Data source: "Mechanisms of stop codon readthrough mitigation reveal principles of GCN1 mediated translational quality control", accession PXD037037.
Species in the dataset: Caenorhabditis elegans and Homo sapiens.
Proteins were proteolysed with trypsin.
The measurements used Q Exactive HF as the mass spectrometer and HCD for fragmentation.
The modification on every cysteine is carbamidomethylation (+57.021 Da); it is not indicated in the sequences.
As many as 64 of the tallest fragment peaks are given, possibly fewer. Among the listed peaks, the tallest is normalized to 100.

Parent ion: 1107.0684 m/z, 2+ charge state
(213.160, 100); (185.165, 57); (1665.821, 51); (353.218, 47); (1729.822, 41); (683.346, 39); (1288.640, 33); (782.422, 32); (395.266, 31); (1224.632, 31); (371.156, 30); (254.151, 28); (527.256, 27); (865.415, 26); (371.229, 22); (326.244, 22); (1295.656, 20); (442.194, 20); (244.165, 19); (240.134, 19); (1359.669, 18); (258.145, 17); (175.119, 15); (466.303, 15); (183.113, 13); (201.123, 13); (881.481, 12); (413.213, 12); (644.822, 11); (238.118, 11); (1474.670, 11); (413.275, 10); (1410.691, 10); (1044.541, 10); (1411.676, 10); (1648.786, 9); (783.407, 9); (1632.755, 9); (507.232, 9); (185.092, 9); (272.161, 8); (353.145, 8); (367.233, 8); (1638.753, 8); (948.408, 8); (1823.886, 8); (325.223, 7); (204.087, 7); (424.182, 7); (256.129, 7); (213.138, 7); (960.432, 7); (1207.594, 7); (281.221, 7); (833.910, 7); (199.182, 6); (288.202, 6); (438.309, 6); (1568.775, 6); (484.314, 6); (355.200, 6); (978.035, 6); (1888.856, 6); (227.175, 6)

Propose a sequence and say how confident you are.
VIISAPSADAPM[Oxidation]YVVGVNHEK [high, 90%]; or VIISAPSADAP[Oxidation]MYVVGVNHEK [very low, 10%]
The fragments leave the site open.

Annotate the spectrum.
internal-IS-H2O 183.113
internal-PS 185.092
a_2 185.165
internal-II-CO 199.182
internal-IS 201.123
b_2 213.160
internal-II 227.175
internal-SAP-H2O 238.118
internal-ISA-H2O 254.151
internal-SAP 256.129
y_2-H2O 258.145
internal-ISA 272.161
b_3 326.244
internal-PSAD 371.156
b_4-H2O 395.266
y_3 413.213
b_4 413.275
internal-PSADA 442.194
b_5-H2O 466.303
b_5 484.314
y_4 527.256
y_11²⁺ 644.822
y_6 683.346
y_7 782.422
y_16²⁺ 865.415
y_8 881.481
y_9 1044.541
y_11-CH4SO 1224.632
y_11 1288.640
y_12 1359.669
y_13-CH4SO 1410.691
y_15-CH4SO 1568.775
y_15 1632.755
y_16-CH4SO 1665.821
y_16 1729.822
y_18-CH4SO 1823.886

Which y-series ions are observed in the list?
y3, y4, y6, y7, y8, y9, y11, y12, y15 and y16.

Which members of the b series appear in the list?
b2, b3, b4 and b5.